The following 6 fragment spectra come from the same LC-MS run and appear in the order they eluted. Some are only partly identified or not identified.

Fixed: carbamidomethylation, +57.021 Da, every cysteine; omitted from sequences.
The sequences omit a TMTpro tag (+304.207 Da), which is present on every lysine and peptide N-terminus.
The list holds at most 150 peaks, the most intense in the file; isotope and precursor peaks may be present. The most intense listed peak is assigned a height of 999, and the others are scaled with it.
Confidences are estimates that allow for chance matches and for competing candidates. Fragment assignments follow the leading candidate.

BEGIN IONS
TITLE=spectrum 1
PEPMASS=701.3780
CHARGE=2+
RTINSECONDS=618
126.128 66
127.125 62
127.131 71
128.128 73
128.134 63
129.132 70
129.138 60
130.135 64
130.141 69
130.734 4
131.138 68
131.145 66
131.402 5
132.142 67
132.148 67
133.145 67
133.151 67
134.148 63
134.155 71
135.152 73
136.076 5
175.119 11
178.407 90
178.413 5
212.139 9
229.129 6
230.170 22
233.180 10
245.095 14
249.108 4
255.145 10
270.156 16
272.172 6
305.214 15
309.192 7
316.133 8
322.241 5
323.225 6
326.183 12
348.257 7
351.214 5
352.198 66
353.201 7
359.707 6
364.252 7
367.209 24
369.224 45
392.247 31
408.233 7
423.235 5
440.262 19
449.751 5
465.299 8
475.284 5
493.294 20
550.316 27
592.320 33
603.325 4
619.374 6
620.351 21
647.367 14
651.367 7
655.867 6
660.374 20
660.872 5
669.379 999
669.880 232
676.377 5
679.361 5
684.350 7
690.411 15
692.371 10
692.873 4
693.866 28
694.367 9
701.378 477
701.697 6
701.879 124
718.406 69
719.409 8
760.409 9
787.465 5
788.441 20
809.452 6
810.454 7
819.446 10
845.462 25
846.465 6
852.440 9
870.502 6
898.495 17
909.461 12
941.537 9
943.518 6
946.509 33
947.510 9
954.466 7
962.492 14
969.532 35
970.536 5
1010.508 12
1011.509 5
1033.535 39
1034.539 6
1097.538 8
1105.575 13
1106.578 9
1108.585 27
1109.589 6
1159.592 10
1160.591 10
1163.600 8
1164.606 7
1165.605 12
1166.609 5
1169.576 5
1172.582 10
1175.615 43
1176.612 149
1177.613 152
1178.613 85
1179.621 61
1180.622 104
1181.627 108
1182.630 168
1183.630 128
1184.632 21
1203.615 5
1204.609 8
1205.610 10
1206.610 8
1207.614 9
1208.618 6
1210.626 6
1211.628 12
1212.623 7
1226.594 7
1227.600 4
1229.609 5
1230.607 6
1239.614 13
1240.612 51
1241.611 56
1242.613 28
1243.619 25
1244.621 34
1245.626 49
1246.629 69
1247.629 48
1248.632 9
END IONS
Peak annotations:
| m/z | ion |
|---|---|
| 175.12 | y1 |
| 272.17 | y2 |
| 369.22 | y3 |
| 440.26 | y4 |
| 684.35 | y6 |
| 852.44 | y8 |
| 909.46 | y9 |
| 1010.51 | y10 |
| 392.25 | b1 |
| 493.29 | b2 |
| 550.32 | b3 |
| 647.37 | b4 |
| 718.41 | b5 |
| 962.49 | b7 |
| 1033.54 | b8 |
| 255.15 | y2-NH3 |
| 351.21 | y3-H2O |
| 352.20 | y3-NH3 |
| 423.24 | y4-NH3 |
| 620.35 | y6-CH4SO |
| 788.44 | y8-CH4SO |
| 845.46 | y9-CH4SO |
| 946.51 | y10-CH4SO |
| 475.28 | b2-H2O |
| 898.50 | b7-CH4SO |
| 969.53 | b8-CH4SO |
| 364.25 | a1 |
| 465.30 | a2 |
| 619.37 | a4 |
| 690.41 | a5 |
| 669.38 | prec-CH4SO++ |
| 692.37 | prec-H2O++ |
| 701.38 | prec++ |
| 305.21 | whole tag |
| 126.13 | reporter |
| 127.13 | reporter |
| 127.13 | reporter |
| 128.13 | reporter |
| 128.13 | reporter |
| 129.13 | reporter |
| 129.14 | reporter |
| 130.14 | reporter |
| 130.14 | reporter |
| 131.14 | reporter |
| 131.15 | reporter |
| 132.14 | reporter |
| 132.15 | reporter |
| 133.15 | reporter |
| 133.15 | reporter |
| 134.15 | reporter |
| 134.16 | reporter |
| 135.15 | reporter |
| 353.20 | y3-NH3 isotope |
| 669.88 | prec-CH4SO++ isotope |
| 692.87 | prec-H2O++ isotope |
| 701.88 | prec++ isotope |
| 719.41 | b5 isotope |
| 846.47 | y9-CH4SO isotope |
| 947.51 | y10-CH4SO isotope |
| 970.54 | b8-CH4SO isotope |
| 1011.51 | y10 isotope |
| 1034.54 | b8 isotope |
Call: STGPAPM(ox)APPR
P(correct): 90%
Other candidates: nothing close
Molecular formula: C54[13C]7H101N15[15N]2O18S; Theoretical neutral mass: 1400.7407 Da; Share of listed intensity explained: 64%; Neutral mass: 1400.741 Da; Peptide ends: one end was not made by the enzyme

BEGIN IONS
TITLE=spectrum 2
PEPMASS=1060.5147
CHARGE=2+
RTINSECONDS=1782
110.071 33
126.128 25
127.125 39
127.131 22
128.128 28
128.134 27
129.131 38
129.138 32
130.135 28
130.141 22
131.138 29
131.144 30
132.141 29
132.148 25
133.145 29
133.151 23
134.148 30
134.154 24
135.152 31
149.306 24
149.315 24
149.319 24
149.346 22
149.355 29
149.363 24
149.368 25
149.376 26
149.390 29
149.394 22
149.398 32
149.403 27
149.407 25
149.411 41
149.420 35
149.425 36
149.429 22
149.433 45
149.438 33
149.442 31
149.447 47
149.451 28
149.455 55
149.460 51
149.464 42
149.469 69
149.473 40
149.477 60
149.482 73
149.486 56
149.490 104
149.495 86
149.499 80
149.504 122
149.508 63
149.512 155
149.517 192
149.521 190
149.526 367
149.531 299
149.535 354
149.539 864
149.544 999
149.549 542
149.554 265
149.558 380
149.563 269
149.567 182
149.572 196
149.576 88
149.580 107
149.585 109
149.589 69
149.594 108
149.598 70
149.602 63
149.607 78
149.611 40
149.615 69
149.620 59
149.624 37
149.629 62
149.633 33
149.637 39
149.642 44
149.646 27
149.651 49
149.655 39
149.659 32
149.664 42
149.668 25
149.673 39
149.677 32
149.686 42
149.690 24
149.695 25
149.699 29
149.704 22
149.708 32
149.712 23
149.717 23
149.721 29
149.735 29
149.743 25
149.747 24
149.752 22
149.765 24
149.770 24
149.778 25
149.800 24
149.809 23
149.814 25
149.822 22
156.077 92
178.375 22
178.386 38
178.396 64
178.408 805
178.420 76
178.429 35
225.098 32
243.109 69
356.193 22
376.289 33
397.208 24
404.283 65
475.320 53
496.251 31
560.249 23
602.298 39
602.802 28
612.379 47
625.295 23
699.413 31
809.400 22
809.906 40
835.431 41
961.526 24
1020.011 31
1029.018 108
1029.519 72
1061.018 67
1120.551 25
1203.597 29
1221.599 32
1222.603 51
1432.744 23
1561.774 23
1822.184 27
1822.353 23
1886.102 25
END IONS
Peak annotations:
| m/z | ion |
|---|---|
| 156.08 | y1 |
| 243.11 | y2 |
| 356.19 | y3 |
| 560.25 | y5 |
| 404.28 | b1 |
| 475.32 | b2 |
| 612.38 | b3 |
| 699.41 | b4 |
| 1120.55 | b7 |
| 1221.60 | b8 |
| 809.40 | b12++ |
| 225.10 | y2-H2O |
| 496.25 | y5-CH4SO |
| 625.30 | y6-CH4SO |
| 835.43 | y8-CH4SO |
| 1203.60 | b8-H2O |
| 602.30 | b8-H2O++ |
| 376.29 | a1 |
| 110.07 | imm. H |
| 126.13 | reporter |
| 127.13 | reporter |
| 127.13 | reporter |
| 128.13 | reporter |
| 128.13 | reporter |
| 129.13 | reporter |
| 129.14 | reporter |
| 130.14 | reporter |
| 130.14 | reporter |
| 131.14 | reporter |
| 131.14 | reporter |
| 132.14 | reporter |
| 132.15 | reporter |
| 133.15 | reporter |
| 133.15 | reporter |
| 134.15 | reporter |
| 134.15 | reporter |
| 135.15 | reporter |
| 602.80 | b8-H2O++ isotope |
| 809.91 | b12++ isotope |
Call: VAHSFNCTPIEGM(ox)LSH
P(correct): 75%
Other candidates: nothing close
Neutral mass: 2119.015 Da

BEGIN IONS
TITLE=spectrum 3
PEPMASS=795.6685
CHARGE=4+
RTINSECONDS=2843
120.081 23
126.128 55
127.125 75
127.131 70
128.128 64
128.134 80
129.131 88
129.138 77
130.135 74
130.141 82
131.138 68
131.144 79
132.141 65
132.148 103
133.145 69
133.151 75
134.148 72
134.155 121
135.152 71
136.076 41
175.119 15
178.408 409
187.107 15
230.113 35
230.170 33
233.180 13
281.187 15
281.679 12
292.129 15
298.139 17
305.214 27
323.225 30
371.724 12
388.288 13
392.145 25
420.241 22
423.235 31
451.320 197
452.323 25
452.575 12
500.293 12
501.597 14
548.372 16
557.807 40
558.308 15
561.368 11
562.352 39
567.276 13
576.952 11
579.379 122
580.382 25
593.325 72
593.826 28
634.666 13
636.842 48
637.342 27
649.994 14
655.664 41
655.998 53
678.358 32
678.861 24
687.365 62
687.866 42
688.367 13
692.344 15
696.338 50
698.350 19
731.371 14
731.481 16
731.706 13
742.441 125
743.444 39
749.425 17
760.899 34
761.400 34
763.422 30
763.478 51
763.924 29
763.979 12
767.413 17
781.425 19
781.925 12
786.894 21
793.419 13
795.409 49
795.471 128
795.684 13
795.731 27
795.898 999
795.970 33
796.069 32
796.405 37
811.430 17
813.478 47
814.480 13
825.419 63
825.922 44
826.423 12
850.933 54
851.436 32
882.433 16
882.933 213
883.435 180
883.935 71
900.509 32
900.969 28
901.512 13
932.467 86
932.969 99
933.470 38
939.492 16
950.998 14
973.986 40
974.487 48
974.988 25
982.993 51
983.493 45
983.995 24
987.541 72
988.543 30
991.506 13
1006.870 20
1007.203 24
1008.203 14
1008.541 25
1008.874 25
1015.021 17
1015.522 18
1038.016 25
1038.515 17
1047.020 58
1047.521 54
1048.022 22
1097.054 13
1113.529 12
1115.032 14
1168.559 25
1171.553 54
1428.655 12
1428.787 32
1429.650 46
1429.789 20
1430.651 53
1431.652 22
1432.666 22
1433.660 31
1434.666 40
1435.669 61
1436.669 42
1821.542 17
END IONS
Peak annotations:
| m/z | ion |
|---|---|
| 451.32 | y1 |
| 579.38 | y2 |
| 742.44 | y3 |
| 371.72 | y3++ |
| 813.48 | y4 |
| 900.51 | y5 |
| 987.54 | y6 |
| 567.28 | b2 |
| 500.29 | b3++ |
| 557.81 | b4++ |
| 593.33 | b5++ |
| 636.84 | b6++ |
| 687.37 | b7++ |
| 760.90 | b8++ |
| 825.42 | b9++ |
| 882.93 | b10++ |
| 932.47 | b11++ |
| 982.99 | b12++ |
| 1047.02 | b13++ |
| 561.37 | y2-H2O |
| 562.35 | y2-NH3 |
| 281.68 | y2-NH3++ |
| 795.47 | y4-H2O |
| 678.36 | b7-H2O++ |
| 973.99 | b12-H2O++ |
| 1038.02 | b13-H2O++ |
| 795.41 | prec++++ |
| 187.11 | int(VS) |
| 230.11 | int(TQ) |
| 292.13 | int(YQ) |
| 392.15 | int(FED) |
| 120.08 | imm. F |
| 136.08 | imm. Y |
| 305.21 | whole tag |
| 126.13 | reporter |
| 127.13 | reporter |
| 127.13 | reporter |
| 128.13 | reporter |
| 128.13 | reporter |
| 129.13 | reporter |
| 129.14 | reporter |
| 130.14 | reporter |
| 130.14 | reporter |
| 131.14 | reporter |
| 131.14 | reporter |
| 132.14 | reporter |
| 132.15 | reporter |
| 133.15 | reporter |
| 133.15 | reporter |
| 134.15 | reporter |
| 134.16 | reporter |
| 135.15 | reporter |
| 452.32 | y1 isotope |
| 558.31 | b4++ isotope |
| 580.38 | y2 isotope |
| 593.83 | b5++ isotope |
| 637.34 | b6++ isotope |
| 678.86 | b7-H2O++ isotope |
| 687.87 | b7++ isotope |
| 688.37 | b7++ 2nd isotope |
| 743.44 | y3 isotope |
| 761.40 | b8++ isotope |
| 814.48 | y4 isotope |
| 825.92 | b9++ isotope |
| 826.42 | b9++ 2nd isotope |
| 883.44 | b10++ isotope |
| 883.94 | b10++ 2nd isotope |
| 901.51 | y5 isotope |
| 932.97 | b11++ isotope |
| 933.47 | b11++ 2nd isotope |
| 974.49 | b12-H2O++ isotope |
| 974.99 | b12-H2O++ 2nd isotope |
| 983.49 | b12++ isotope |
| 984.00 | b12++ 2nd isotope |
| 988.54 | y6 isotope |
| 1038.52 | b13-H2O++ isotope |
| 1047.52 | b13++ isotope |
| 1048.02 | b13++ 2nd isotope |
Call: M(ox)DKN(deam)ASTFEDVTQVSSAYQK selected as M+1
P(correct): 90%
Other candidates: nothing close
Molecular formula: C119[13C]21H223N27[15N]6O47S; Theoretical neutral mass: 3177.6321 Da; Share of listed intensity explained: 58%; Neutral mass: 3178.645 Da (M+1 peak)

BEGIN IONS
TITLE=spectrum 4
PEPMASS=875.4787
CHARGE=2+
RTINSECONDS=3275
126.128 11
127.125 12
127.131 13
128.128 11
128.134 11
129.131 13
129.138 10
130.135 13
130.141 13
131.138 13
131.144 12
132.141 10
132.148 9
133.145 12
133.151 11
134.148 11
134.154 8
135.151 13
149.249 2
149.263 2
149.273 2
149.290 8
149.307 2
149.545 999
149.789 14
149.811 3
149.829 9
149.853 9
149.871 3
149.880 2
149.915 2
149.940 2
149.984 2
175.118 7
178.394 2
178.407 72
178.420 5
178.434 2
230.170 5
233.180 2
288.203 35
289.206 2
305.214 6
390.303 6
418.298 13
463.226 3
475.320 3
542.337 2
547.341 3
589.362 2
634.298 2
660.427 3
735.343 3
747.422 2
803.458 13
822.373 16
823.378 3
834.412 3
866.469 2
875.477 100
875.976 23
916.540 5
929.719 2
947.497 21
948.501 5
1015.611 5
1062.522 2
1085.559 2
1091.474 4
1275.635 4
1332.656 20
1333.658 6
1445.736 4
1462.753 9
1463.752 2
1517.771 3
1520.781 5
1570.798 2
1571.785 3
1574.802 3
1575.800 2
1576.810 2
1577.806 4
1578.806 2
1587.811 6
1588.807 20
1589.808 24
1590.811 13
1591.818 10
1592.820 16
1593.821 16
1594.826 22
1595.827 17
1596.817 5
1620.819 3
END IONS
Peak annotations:
| m/z | ion |
|---|---|
| 175.12 | y1 |
| 288.20 | y2 |
| 634.30 | y5 |
| 735.34 | y6 |
| 834.41 | y7 |
| 947.50 | y8 |
| 1062.52 | y9 |
| 1275.64 | y12 |
| 1332.66 | y13 |
| 418.30 | b1 |
| 475.32 | b2 |
| 589.36 | b4 |
| 803.46 | b6 |
| 916.54 | b7 |
| 1015.61 | b8 |
| 1462.75 | b12 |
| 390.30 | a1 |
| 866.47 | prec-H2O++ |
| 875.48 | prec++ |
| 305.21 | whole tag |
| 126.13 | reporter |
| 127.13 | reporter |
| 127.13 | reporter |
| 128.13 | reporter |
| 128.13 | reporter |
| 129.13 | reporter |
| 129.14 | reporter |
| 130.14 | reporter |
| 130.14 | reporter |
| 131.14 | reporter |
| 131.14 | reporter |
| 132.14 | reporter |
| 132.15 | reporter |
| 133.15 | reporter |
| 133.15 | reporter |
| 134.15 | reporter |
| 134.15 | reporter |
| 135.15 | reporter |
| 289.21 | y2 isotope |
| 875.98 | prec++ isotope |
| 948.50 | y8 isotope |
| 1333.66 | y13 isotope |
| 1463.75 | b12 isotope |
Call: IGGGVDLVTACDIR
P(correct): 60%
Other candidates: nothing close
Neutral mass: 1748.943 Da

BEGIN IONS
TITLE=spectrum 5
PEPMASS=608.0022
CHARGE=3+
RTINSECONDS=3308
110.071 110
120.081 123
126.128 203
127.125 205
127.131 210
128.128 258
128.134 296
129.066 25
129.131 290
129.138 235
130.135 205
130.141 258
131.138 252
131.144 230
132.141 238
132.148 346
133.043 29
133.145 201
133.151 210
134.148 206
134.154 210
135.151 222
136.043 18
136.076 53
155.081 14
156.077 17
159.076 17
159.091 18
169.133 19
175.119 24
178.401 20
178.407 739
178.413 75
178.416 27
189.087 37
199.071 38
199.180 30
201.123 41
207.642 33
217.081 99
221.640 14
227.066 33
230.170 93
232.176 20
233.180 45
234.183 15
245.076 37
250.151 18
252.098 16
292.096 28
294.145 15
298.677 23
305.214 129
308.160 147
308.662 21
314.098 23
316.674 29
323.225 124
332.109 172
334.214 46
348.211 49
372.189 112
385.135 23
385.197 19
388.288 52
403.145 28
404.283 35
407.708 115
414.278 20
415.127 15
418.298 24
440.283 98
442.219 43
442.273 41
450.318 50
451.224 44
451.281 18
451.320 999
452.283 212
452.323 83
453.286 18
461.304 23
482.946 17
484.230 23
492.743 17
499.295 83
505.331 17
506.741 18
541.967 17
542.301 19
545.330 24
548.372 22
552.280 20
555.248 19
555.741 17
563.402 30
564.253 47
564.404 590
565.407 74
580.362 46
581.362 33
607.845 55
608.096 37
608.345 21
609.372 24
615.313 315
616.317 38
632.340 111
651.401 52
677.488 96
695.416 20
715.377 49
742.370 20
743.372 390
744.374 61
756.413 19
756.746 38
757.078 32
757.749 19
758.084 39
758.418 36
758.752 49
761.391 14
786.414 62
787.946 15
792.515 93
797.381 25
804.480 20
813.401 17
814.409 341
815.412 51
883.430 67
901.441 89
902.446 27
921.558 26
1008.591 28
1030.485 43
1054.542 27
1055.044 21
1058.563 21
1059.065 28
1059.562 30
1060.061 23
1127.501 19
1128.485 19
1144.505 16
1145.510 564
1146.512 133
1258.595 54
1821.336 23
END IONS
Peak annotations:
| m/z | ion |
|---|---|
| 451.32 | y1 |
| 564.40 | y2 |
| 677.49 | y3 |
| 792.52 | y4 |
| 921.56 | y5 |
| 1008.59 | y6 |
| 452.28 | b1 |
| 615.31 | b2 |
| 743.37 | b3 |
| 814.41 | b4 |
| 901.44 | b5 |
| 1030.49 | b6 |
| 1145.51 | b7 |
| 1258.60 | b8 |
| 797.38 | b4-NH3 |
| 883.43 | b5-H2O |
| 1127.50 | b7-H2O |
| 1128.49 | b7-NH3 |
| 715.38 | a3 |
| 786.41 | a4 |
| 159.08 | int(AS) |
| 189.09 | int(SE-CO) |
| 199.07 | int(SE-H2O) |
| 217.08 | int(SE) |
| 227.07 | int(ED-H2O) |
| 245.08 | int(ED) |
| 292.10 | int(M(diox)Q) |
| 314.10 | int(SED-H2O) |
| 332.11 | int(SED) |
| 403.15 | int(ASED) |
| 120.08 | imm. F |
| 305.21 | whole tag |
| 126.13 | reporter |
| 127.13 | reporter |
| 127.13 | reporter |
| 128.13 | reporter |
| 128.13 | reporter |
| 129.13 | reporter |
| 129.14 | reporter |
| 130.14 | reporter |
| 130.14 | reporter |
| 131.14 | reporter |
| 131.14 | reporter |
| 132.14 | reporter |
| 132.15 | reporter |
| 133.15 | reporter |
| 133.15 | reporter |
| 134.15 | reporter |
| 134.15 | reporter |
| 135.15 | reporter |
| 452.32 | y1 isotope |
| 453.29 | b1 isotope |
| 565.41 | y2 isotope |
| 616.32 | b2 isotope |
| 744.37 | b3 isotope |
| 815.41 | b4 isotope |
| 902.45 | b5 isotope |
| 1146.51 | b7 isotope |
Call: FM(diox)QASEDLLK
P(correct): 90%
Other candidates: nothing close
Molecular formula: C68[13C]14H134N14[15N]4O25S; Theoretical neutral mass: 1820.9839 Da; Share of listed intensity explained: 71%; Neutral mass: 1820.985 Da

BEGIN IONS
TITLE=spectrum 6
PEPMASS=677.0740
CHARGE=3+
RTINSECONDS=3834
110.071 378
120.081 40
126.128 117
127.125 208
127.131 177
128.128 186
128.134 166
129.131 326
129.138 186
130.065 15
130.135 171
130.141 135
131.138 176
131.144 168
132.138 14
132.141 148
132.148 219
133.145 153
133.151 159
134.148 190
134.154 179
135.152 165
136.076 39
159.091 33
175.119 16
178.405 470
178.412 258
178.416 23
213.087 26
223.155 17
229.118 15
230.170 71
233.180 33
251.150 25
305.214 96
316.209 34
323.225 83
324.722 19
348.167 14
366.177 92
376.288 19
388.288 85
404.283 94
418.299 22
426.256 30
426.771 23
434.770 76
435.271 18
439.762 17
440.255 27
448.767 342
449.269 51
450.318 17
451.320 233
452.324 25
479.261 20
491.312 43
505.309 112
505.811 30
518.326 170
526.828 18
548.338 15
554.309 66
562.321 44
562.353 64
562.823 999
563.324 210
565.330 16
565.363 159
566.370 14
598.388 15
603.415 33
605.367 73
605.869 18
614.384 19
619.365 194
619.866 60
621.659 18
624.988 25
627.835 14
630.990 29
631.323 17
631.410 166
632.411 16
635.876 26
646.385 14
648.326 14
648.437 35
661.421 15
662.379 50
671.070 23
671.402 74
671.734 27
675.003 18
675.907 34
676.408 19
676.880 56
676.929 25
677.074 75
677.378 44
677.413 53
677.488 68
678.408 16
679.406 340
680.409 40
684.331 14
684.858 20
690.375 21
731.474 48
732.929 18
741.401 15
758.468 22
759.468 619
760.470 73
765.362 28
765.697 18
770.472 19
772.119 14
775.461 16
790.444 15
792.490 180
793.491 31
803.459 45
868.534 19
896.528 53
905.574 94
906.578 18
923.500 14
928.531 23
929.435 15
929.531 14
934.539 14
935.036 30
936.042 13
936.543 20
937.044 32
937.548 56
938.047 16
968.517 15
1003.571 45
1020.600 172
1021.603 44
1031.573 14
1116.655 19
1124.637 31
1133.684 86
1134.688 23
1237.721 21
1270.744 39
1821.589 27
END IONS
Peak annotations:
| m/z | ion |
|---|---|
| 451.32 | y1 |
| 565.36 | y2 |
| 679.41 | y3 |
| 792.49 | y4 |
| 905.57 | y5 |
| 1020.60 | y6 |
| 1133.68 | y7 |
| 1270.74 | y8 |
| 635.88 | y8++ |
| 404.28 | b1 |
| 518.33 | b2 |
| 631.41 | b3 |
| 759.47 | b4 |
| 896.53 | b5 |
| 448.77 | b5++ |
| 505.31 | b6++ |
| 1124.64 | b7 |
| 562.82 | b7++ |
| 1237.72 | b8 |
| 619.37 | b8++ |
| 732.93 | b10++ |
| 548.34 | y2-NH3 |
| 662.38 | y3-NH3 |
| 775.46 | y4-NH3 |
| 1003.57 | y6-NH3 |
| 1116.66 | y7-NH3 |
| 614.38 | b3-NH3 |
| 439.76 | b5-H2O++ |
| 440.26 | b5-NH3++ |
| 554.31 | b7-NH3++ |
| 376.29 | a1 |
| 603.42 | a3 |
| 731.47 | a4 |
| 868.53 | a5 |
| 671.07 | prec-H2O+++ |
| 671.40 | prec-NH3+++ |
| 677.07 | prec+++ |
| 223.16 | int(HL-CO) |
| 229.12 | int(LD) |
| 251.15 | int(HL) |
| 366.18 | int(HLD) |
| 479.26 | int(HLDL) |
| 110.07 | imm. H |
| 305.21 | whole tag |
| 126.13 | reporter |
| 127.13 | reporter |
| 127.13 | reporter |
| 128.13 | reporter |
| 128.13 | reporter |
| 129.13 | reporter |
| 129.14 | reporter |
| 130.14 | reporter |
| 130.14 | reporter |
| 131.14 | reporter |
| 131.14 | reporter |
| 132.14 | reporter |
| 132.14 | reporter |
| 132.15 | reporter |
| 133.15 | reporter |
| 133.15 | reporter |
| 134.15 | reporter |
| 134.15 | reporter |
| 135.15 | reporter |
| 449.27 | b5++ isotope |
| 452.32 | y1 isotope |
| 505.81 | b6++ isotope |
| 563.32 | b7++ isotope |
| 566.37 | y2 isotope |
| 619.87 | b8++ isotope |
| 632.41 | b3 isotope |
| 671.73 | prec-NH3+++ isotope |
| 677.41 | prec+++ isotope |
| 680.41 | y3 isotope |
| 760.47 | b4 isotope |
| 793.49 | y4 isotope |
| 906.58 | y5 isotope |
| 1021.60 | y6 isotope |
| 1134.69 | y7 isotope |
Call: VNLQHLDLLNNK
P(correct): 99%
Other candidates: nothing close
Molecular formula: C78[13C]14H155N21[15N]4O25; Theoretical neutral mass: 2028.1977 Da; Share of listed intensity explained: 77%; Neutral mass: 2028.200 Da; Peptide ends: one end was not made by the enzyme

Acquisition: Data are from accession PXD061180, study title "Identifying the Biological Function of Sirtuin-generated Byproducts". The biological material was derived from Homo sapiens. The study asks whether O-acetyl-ADP-ribose, a byproduct of sirtuin deacetylation, and related metabolites bind proteins. HCT116 cell lysates were treated with water or each metabolite, heated over a temperature gradient, and the soluble proteome was quantified in one TMTpro multiplex using a proteome integral solubility (PISA) assay. The runs are basic reversed-phase fractions of that single multiplex. Sample details: strain: HCT116; material: cell lysate; extract: soluble fraction after 48-58 °C heat gradient; multiplexed treatments: water control, O-acetyl-ADP-ribose, ADP-ribose, nicotinamide, NAD, AMP (1 mM each). Protein cleavage by trypsin. Fragment spectra were generated by HCD and measured on Orbitrap Fusion Lumos.